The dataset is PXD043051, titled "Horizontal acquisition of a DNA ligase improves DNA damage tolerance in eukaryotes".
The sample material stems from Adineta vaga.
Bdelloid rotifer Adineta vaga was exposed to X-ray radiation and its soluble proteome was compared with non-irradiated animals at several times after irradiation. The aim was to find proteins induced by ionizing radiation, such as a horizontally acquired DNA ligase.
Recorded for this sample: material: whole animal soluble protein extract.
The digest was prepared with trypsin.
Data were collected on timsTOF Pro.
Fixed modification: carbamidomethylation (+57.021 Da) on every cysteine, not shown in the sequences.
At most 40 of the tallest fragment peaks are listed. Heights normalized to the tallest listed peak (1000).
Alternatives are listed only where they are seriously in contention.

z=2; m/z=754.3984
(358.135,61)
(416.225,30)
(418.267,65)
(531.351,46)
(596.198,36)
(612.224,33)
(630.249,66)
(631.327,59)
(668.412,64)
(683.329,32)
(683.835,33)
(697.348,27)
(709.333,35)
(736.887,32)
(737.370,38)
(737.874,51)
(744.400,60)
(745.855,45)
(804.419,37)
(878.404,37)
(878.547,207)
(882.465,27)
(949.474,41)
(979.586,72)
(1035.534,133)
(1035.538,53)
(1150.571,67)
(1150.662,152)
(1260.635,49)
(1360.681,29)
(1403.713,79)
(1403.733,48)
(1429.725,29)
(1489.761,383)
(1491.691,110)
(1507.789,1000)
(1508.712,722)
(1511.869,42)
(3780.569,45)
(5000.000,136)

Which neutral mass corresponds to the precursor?
The calculation (m/z − 1.00728) × 2 returns 1506.782 Da.

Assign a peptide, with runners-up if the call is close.
NNEGNTPLHLAVTK
Probability correct: 99%

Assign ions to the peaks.
1507.79 p, 878.55 y8, 1150.66 y11, 630.25 b6, 418.27 y4, 668.41 y6, 358.14 b3, 1260.64 b12, 531.35 y5

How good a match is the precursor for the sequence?
Calculation gives m/z 754.3968, hence an error of +2.1 ppm.

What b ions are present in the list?
b3, b6 and b12.

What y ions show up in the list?
y4, y5, y6, y8 and y11.